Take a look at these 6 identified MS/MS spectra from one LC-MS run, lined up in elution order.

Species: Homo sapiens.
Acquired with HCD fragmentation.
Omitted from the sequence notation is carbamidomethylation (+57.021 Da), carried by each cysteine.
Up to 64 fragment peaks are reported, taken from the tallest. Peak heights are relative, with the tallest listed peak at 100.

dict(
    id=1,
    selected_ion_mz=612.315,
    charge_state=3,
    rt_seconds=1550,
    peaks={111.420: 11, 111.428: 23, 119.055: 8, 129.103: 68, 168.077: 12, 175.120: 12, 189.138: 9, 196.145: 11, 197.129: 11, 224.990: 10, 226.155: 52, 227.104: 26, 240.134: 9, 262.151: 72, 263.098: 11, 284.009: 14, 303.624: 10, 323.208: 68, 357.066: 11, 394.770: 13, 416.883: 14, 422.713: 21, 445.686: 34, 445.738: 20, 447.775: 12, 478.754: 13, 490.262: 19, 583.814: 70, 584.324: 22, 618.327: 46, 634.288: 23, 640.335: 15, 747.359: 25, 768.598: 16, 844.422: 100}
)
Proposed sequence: QGPEKEPPKPEQVESR (highly likely, 90%)
Formula: C78H127N23O28 | Share of listed intensity explained: 57% | Neutral mass: 1833.923 Da
Assigned peaks: 175.12 y1; 262.15 y2; 490.26 y4; 618.33 y5; 747.36 y6; 844.42 y7; 422.71 y7^2; 583.81 y10^2; 168.08 b2-H2O; 226.16 PK internal; 227.10 PE internal; 323.21 PPK internal

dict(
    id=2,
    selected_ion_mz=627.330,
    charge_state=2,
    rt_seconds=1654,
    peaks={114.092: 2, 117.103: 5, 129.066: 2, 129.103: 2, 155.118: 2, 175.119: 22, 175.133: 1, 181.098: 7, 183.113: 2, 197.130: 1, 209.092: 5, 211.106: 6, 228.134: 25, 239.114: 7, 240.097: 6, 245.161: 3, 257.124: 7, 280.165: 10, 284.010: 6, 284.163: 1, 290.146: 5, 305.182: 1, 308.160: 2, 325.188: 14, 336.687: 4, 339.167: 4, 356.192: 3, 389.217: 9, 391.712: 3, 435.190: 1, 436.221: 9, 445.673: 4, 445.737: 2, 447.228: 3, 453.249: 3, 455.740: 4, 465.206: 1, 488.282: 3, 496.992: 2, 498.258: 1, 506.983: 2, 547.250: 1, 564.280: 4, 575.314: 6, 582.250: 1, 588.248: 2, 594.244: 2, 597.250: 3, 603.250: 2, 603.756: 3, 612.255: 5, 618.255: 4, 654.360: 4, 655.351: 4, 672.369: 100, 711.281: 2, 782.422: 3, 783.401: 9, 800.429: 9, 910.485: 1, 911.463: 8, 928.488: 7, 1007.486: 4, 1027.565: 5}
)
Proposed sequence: EPVQQPSVVDR (almost certain, 99%)
Formula: C53H88N16O19 | Share of listed intensity explained: 72% | Neutral mass: 1252.645 Da
Assigned peaks: 175.12 y1; 290.15 y2; 389.22 y3; 488.28 y4; 575.31 y5; 672.37 y6; 336.69 y6^2; 800.43 y7; 928.49 y8; 1027.57 y9; 654.36 y6-H2O; 782.42 y7-H2O; 783.40 y7-NH3; 391.71 y7-H2O^2; 910.49 y8-H2O; 911.46 y8-NH3; 455.74 y8-H2O^2; 209.09 b2-H2O; 308.16 b3-H2O; 436.22 b4-H2O; 564.28 b5-H2O; 197.13 PV internal; 228.13 VQ internal; 257.12 QQ internal; 284.16 PSV internal; 325.19 PVQ internal; 356.19 VQQ internal; 453.25 PVQQ internal; 498.26 PSVVD internal

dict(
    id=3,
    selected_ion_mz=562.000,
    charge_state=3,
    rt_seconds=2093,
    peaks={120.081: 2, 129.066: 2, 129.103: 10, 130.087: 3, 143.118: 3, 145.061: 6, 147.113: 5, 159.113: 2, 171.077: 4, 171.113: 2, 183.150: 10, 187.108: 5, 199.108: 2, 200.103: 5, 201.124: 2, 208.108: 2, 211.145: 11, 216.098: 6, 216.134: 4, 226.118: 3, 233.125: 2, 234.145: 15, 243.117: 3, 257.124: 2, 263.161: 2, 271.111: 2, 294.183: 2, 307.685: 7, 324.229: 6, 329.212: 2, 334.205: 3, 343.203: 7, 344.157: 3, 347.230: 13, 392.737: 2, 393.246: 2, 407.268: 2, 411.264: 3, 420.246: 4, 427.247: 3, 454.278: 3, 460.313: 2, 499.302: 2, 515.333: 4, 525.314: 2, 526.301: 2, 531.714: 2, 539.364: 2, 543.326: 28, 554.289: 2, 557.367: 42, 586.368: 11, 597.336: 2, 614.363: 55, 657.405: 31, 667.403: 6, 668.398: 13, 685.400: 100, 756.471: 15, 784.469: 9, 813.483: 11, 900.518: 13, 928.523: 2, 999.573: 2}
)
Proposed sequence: RTLTAAAVSGAQPILSK (almost certain, 99%)
Formula: C73H130N22O23 | Share of listed intensity explained: 91% | Neutral mass: 1682.978 Da
Assigned peaks: 147.11 y1; 234.15 y2; 347.23 y3; 460.31 y4; 557.37 y5; 813.48 y8; 900.52 y9; 543.33 b5; 614.36 b6; 307.69 b6^2; 685.40 b7; 343.20 b7^2; 784.47 b8; 392.74 b8^2; 928.52 b10; 129.10 y1-H2O; 130.09 y1-NH3; 216.13 y2-H2O; 668.40 y6-NH3; 454.28 b4-H2O; 525.31 b5-H2O; 526.30 b5-NH3; 263.16 b5-H2O^2; 597.34 b6-NH3; 427.25 b9-H2O^2; 515.33 a5; 586.37 a6; 657.41 a7; 756.47 a8; 129.07 GA internal; 143.12 AV-CO internal; 145.06 SG internal; 159.11 VS-CO internal; 171.11 AV internal; 183.15 PI-CO internal; 187.11 VS internal; 200.10 AQ internal; 201.12 LS internal; 211.15 PI internal; 216.10 SGA internal; 226.12 QP internal; 257.12 GAQ internal; 324.23 PIL internal; 344.16 SGAQ internal; 411.26 PILS internal

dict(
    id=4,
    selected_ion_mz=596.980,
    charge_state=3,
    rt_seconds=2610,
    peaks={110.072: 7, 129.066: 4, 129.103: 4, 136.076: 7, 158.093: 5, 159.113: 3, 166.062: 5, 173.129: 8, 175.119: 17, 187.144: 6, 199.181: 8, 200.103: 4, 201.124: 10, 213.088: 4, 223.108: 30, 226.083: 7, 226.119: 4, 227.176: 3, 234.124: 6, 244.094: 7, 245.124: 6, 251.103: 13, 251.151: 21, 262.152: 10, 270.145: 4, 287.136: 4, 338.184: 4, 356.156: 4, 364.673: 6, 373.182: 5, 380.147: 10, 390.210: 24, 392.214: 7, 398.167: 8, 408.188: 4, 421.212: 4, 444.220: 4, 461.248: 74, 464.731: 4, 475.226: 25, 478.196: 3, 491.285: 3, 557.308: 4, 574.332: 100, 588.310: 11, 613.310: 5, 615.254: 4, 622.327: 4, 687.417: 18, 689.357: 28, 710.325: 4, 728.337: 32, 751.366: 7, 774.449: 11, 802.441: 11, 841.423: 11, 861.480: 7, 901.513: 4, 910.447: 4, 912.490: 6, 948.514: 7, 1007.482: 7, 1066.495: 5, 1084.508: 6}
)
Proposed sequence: IHSFQDLSSSILAQSR (almost certain, 99%)
Formula: C77H125N23O26 | Share of listed intensity explained: 66% | Neutral mass: 1787.918 Da
Assigned peaks: 175.12 y1; 262.15 y2; 390.21 y3; 461.25 y4; 574.33 y5; 687.42 y6; 774.45 y7; 861.48 y8; 948.51 y9; 251.15 b2; 338.18 b3; 613.31 b5; 728.34 b6; 364.67 b6^2; 841.42 b7; 421.21 b7^2; 464.73 b8^2; 158.09 y1-NH3; 245.12 y2-NH3; 373.18 y3-NH3; 444.22 y4-NH3; 557.31 y5-NH3; 234.12 b4-H2O^2; 710.33 b6-H2O; 356.16 b6-NH3^2; 910.45 b8-H2O; 1084.51 b10-H2O; 173.13 LS-CO internal; 199.18 IL-CO internal; 200.10 AQ internal; 201.12 LS internal; 227.18 IL internal; 244.09 QD internal; 287.14 AQS internal; 478.20 SFQD internal; 110.07 Imm-H

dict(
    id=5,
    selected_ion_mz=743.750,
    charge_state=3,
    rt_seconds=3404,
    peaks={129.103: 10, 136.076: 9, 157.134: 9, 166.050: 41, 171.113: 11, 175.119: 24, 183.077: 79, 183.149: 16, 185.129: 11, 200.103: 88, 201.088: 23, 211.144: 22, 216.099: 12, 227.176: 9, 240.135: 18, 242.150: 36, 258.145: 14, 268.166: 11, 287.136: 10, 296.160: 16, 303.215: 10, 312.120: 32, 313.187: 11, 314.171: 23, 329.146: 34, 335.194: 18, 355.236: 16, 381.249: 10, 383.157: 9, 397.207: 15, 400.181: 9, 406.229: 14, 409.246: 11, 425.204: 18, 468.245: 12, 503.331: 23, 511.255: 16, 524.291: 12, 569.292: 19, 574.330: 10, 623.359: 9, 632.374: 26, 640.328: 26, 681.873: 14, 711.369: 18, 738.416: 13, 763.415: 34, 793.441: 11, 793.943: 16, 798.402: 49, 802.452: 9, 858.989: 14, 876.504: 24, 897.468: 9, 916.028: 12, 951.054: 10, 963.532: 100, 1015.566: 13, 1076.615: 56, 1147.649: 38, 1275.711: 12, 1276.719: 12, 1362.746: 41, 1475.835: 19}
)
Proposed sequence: AQEALLQLSQVLSLMETVKQ (highly likely, 90%)
Formula: C97H169N25O32S | Share of listed intensity explained: 41% | Neutral mass: 2228.228 Da
Assigned peaks: 468.25 y8^2; 1147.65 y10; 574.33 y10^2; 1275.71 y11; 1362.75 y12; 681.87 y12^2; 1475.84 y13; 738.42 y13^2; 802.45 y14^2; 858.99 y15^2; 951.05 y17^2; 1015.57 y18^2; 200.10 b2; 329.15 b3; 400.18 b4; 258.15 y2-NH3; 793.44 y14-H2O^2; 793.94 y14-NH3^2; 183.08 b2-NH3; 312.12 b3-NH3; 383.16 b4-NH3; 1276.72 b12-H2O; 296.16 EAL-H2O internal; 314.17 EAL internal; 355.24 LLQ internal

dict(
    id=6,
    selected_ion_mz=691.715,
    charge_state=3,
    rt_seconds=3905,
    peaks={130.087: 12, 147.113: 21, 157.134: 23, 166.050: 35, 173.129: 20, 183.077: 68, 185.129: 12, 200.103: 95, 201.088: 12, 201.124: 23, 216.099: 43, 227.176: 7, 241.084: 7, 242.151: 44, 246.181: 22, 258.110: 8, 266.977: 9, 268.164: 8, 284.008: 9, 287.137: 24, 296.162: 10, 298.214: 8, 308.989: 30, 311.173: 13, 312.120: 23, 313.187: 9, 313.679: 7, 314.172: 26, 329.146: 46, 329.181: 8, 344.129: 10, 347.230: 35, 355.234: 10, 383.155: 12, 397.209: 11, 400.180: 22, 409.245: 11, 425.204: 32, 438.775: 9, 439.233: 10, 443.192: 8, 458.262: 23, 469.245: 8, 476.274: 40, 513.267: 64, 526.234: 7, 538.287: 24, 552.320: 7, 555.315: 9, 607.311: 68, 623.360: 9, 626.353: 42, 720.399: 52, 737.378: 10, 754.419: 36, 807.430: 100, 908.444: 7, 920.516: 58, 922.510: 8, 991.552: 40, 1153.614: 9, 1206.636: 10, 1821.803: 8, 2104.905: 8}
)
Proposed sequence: [Carbamyl]-QEALLQLSQVLSLMETVK (highly likely, 90%)
Formula: C90H157N23O30S | Share of listed intensity explained: 34% | Neutral mass: 2072.123 Da
Assigned peaks: 147.11 y1; 246.18 y2; 347.23 y3; 476.27 y4; 607.31 y5; 720.40 y6; 807.43 y7; 920.52 y8; 1153.61 b10; 130.09 y1-NH3; 458.26 y4-H2O; 296.16 EAL-H2O internal; 298.21 ALL internal; 311.17 QLS-H2O internal; 314.17 EAL internal; 329.18 QLS internal; 355.23 LLQ internal